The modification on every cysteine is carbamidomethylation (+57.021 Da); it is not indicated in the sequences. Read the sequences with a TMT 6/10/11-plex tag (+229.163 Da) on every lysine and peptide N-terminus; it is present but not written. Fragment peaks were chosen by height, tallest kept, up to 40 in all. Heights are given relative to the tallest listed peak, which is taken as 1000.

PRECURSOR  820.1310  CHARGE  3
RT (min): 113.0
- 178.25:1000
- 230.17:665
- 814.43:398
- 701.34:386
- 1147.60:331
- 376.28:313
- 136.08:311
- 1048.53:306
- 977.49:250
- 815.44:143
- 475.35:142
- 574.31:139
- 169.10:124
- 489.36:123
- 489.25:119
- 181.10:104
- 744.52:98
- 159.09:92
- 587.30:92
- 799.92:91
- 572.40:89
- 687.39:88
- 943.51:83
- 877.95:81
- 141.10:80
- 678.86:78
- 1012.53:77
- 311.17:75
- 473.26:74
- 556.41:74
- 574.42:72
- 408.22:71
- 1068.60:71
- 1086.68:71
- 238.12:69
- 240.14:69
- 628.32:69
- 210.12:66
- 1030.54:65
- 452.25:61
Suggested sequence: SQELQQSWGVLGAENLLK, probability 90%
Formula: C104[13C]8H182N26[15N]2O33; Calculated monoisotopic mass: 2457.3633 Da; Mass error: +3.2 ppm; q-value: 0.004; Neutral mass: 2457.371 Da
Marked peaks:
- 178.25:1000 (none)
- 230.17:665 (intact tag)
- 814.43:398 (none)
- 701.34:386 (none)
- 1147.60:331 (none)
- 376.28:313 (y1)
- 136.08:311 (none)
- 1048.53:306 (none)
- 977.49:250 (none)
- 815.44:143 (b5)
- 475.35:142 (none)
- 574.31:139 (b3)
- 169.10:124 (none)
- 489.36:123 (y2)
- 489.25:119 (none)
- 181.10:104 (none)
- 744.52:98 (none)
- 159.09:92 (immonium W)
- 587.30:92 (none)
- 799.92:91 (none)
- 572.40:89 (none)
- 687.39:88 (b4)
- 943.51:83 (b6)
- 877.95:81 (none)
- 141.10:80 (none)
- 678.86:78 (none)
- 1012.53:77 (b7-H2O)
- 311.17:75 (none)
- 473.26:74 (none)
- 556.41:74 (none)
- 574.42:72 (none)
- 408.22:71 (none)
- 1068.60:71 (none)
- 1086.68:71 (y8)
- 238.12:69 (none)
- 240.14:69 (none)
- 628.32:69 (none)
- 210.12:66 (none)
- 1030.54:65 (b7)
- 452.25:61 (none)

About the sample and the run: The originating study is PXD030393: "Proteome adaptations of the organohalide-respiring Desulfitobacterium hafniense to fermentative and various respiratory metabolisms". The analysed material came from Desulfitobacterium hafniense DCB-2. Recorded for this sample: strain: DCB-2; material: cells; extract: OFF-Gel peptide fraction; fraction: 02. Peptides were generated by digestion with trypsin. Instrument: Orbitrap Fusion Lumos (fragmentation by HCD).